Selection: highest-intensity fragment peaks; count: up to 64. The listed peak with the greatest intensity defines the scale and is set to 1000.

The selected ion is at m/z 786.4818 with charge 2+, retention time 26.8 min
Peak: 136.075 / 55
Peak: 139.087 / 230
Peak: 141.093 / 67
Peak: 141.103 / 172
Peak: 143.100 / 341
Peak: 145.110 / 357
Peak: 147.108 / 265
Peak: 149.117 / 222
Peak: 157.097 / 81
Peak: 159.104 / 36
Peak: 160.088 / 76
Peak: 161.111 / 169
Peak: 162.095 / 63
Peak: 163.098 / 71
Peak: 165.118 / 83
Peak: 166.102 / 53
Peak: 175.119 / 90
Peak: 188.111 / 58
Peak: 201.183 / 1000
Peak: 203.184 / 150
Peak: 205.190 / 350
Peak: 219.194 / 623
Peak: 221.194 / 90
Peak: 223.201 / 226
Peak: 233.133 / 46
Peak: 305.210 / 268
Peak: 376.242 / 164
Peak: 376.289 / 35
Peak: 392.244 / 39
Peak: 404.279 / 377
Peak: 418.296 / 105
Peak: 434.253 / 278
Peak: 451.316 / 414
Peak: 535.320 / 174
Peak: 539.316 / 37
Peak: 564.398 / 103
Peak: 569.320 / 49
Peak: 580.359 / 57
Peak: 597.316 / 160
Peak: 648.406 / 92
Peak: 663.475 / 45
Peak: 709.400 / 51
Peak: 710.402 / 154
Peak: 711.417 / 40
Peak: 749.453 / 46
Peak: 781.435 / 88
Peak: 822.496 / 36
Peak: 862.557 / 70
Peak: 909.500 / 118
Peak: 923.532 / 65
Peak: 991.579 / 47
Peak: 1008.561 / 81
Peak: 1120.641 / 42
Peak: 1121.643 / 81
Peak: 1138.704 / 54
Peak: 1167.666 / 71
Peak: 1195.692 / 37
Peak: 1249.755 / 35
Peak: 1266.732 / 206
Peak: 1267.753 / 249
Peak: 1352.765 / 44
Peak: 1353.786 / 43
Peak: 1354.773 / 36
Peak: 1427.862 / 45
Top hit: [+304.2054]-EYIAQVLK[+304.2054]
Reliability: 99%
Monoisotopic mass: 1570.9544 Da; Share of listed intensity explained: 22%; Bond coverage: 7 of 7; From protein: Serine hydroxymethyltransferase (A0A3Q1GYG4); Residues: 344-351; Measured neutral mass: 1570.949 Da
Assigned peaks:
Peak: 136.075 / 55 immonium Y
Peak: 139.087 / 230 unknown
Peak: 141.093 / 67 unknown
Peak: 141.103 / 172 unknown
Peak: 143.100 / 341 unknown
Peak: 145.110 / 357 unknown
Peak: 147.108 / 265 unknown
Peak: 149.117 / 222 unknown
Peak: 157.097 / 81 unknown
Peak: 159.104 / 36 unknown
Peak: 160.088 / 76 unknown
Peak: 161.111 / 169 unknown
Peak: 162.095 / 63 unknown
Peak: 163.098 / 71 unknown
Peak: 165.118 / 83 unknown
Peak: 166.102 / 53 unknown
Peak: 175.119 / 90 unknown
Peak: 188.111 / 58 unknown
Peak: 201.183 / 1000 unknown
Peak: 203.184 / 150 unknown
Peak: 205.190 / 350 unknown
Peak: 219.194 / 623 unknown
Peak: 221.194 / 90 unknown
Peak: 223.201 / 226 unknown
Peak: 233.133 / 46 unknown
Peak: 305.210 / 268 tag ion
Peak: 376.242 / 164 unknown
Peak: 376.289 / 35 unknown
Peak: 392.244 / 39 unknown
Peak: 404.279 / 377 unknown
Peak: 418.296 / 105 unknown
Peak: 434.253 / 278 b1
Peak: 451.316 / 414 y1
Peak: 535.320 / 174 unknown
Peak: 539.316 / 37 unknown
Peak: 564.398 / 103 y2
Peak: 569.320 / 49 a2
Peak: 580.359 / 57 unknown
Peak: 597.316 / 160 b2
Peak: 648.406 / 92 unknown
Peak: 663.475 / 45 y3
Peak: 709.400 / 51 unknown
Peak: 710.402 / 154 b3
Peak: 711.417 / 40 unknown
Peak: 749.453 / 46 unknown
Peak: 781.435 / 88 b4
Peak: 822.496 / 36 unknown
Peak: 862.557 / 70 y5
Peak: 909.500 / 118 b5
Peak: 923.532 / 65 unknown
Peak: 991.579 / 47 unknown
Peak: 1008.561 / 81 b6
Peak: 1120.641 / 42 unknown
Peak: 1121.643 / 81 b7
Peak: 1138.704 / 54 y7
Peak: 1167.666 / 71 unknown
Peak: 1195.692 / 37 unknown
Peak: 1249.755 / 35 unknown
Peak: 1266.732 / 206 unknown
Peak: 1267.753 / 249 unknown
Peak: 1352.765 / 44 unknown
Peak: 1353.786 / 43 unknown
Peak: 1354.773 / 36 unknown
Peak: 1427.862 / 45 unknown

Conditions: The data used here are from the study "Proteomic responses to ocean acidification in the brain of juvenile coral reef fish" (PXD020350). The sample originates from Acanthochromis polyacanthus. Sample details: material: whole brain; time: juvenile, 5 weeks old; extract: protein, tryptic peptides, SCX fractionated; mixed channels: control and elevated CO2 (short-term, long-term, inter-generational) for sensitive and tolerant parental phenotypes. For digestion, trypsin was used. Acquisition was done on Q Exactive HF.